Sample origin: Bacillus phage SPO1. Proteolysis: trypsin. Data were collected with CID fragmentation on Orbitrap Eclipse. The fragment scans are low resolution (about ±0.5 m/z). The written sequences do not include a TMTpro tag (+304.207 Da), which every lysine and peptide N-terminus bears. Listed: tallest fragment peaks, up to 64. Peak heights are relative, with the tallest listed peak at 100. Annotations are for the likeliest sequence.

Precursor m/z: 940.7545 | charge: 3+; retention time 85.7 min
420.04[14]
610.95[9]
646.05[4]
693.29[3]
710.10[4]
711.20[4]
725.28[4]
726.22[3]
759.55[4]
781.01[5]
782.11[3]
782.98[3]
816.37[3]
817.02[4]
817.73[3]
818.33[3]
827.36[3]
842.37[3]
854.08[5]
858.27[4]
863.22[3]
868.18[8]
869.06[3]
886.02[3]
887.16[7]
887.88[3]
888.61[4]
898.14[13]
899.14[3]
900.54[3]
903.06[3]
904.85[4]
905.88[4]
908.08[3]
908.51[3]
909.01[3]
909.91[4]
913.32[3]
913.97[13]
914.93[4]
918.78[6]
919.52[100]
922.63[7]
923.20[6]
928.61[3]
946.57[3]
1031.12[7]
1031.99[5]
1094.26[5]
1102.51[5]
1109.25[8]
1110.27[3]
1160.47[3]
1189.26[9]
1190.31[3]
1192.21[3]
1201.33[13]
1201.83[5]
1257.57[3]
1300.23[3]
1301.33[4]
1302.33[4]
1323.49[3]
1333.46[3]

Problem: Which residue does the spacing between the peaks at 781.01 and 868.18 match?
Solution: The observed gap, 87.17, agrees with the residue mass of serine (S), 87.03.

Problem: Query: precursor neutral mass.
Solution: Computed: 2819.242 Da. Method: (m/z − 1.00728) × 3.

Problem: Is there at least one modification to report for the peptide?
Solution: Yes, the peptide carries oxidation on M8 and oxidation on M10.

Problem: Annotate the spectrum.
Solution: 610.95 y5 | 710.10 y6 | 781.01 y7 | 868.18 y8 | 1031.12 y9 | 1189.26 y11 | 1201.33 y21++ | 420.04 b1 | 646.05 b3 | 817.02 b5 | 1109.25 b7 | 1323.49 b21++ | 869.06 y8 M+1 | 1031.99 y9 M+1 | 1110.27 b7 M+1 | 1190.31 y11 M+1

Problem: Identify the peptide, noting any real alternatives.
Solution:
* DPEGNEYM(+15.99)DM(+15.99)LSAYSAVNQGHR - 99%

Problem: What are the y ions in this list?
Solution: y5, y6, y7, y8, y9, y11 and y21.